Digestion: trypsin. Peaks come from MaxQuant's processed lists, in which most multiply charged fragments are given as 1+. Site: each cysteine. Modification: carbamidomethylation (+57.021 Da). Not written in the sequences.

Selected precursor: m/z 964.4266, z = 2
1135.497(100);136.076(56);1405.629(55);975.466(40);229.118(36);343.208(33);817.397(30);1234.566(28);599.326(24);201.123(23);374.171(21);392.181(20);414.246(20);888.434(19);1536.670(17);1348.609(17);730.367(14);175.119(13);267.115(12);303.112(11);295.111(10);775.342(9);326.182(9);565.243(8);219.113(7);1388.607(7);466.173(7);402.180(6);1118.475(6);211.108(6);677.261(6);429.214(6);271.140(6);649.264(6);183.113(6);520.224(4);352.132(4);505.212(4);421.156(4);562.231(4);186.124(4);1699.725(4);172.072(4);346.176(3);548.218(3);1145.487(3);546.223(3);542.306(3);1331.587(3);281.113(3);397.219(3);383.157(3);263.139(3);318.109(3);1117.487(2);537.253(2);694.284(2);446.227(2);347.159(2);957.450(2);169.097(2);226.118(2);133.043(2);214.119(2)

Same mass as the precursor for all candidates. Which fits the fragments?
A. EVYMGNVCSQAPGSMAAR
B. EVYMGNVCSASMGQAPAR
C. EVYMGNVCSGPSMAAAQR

Result: B, EVYMGNVCSASMGQAPAR.

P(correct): 0.99
Assigned peaks: y11 (1135.497), immonium Y (136.076), y14 (1405.629), y10 (975.466), b2 (229.118), y3 (343.208), y8 (817.397), y12 (1234.566), y6 (599.326), a2 (201.123), b3-H2O (374.171), b3 (392.181), y4 (414.246), y9 (888.434), y15 (1536.670), y13 (1348.609), y7 (730.367), y1 (175.119), int YM-CO (267.115), int MGN (303.112), int YM (295.111), b7-H2O (775.342), y3-NH3 (326.182), y14-NH3 (1388.607), int YMGN (466.173), int MGNV (402.180), y11-NH3 (1118.475), b2-H2O (211.108), b6-NH3 (677.261), int GNV (271.140), int YMG (352.132), b4-H2O (505.212), b5-H2O (562.231), int NV-CO (186.124), y16 (1699.725), int GN (172.072), y5 (542.306), y13-NH3 (1331.587), y4-NH3 (397.219), int VY (263.139), y11-H2O (1117.487), b6 (694.284), y10-H2O (957.450), int AP (169.097), immonium C(cam) (133.043), int NV (214.119)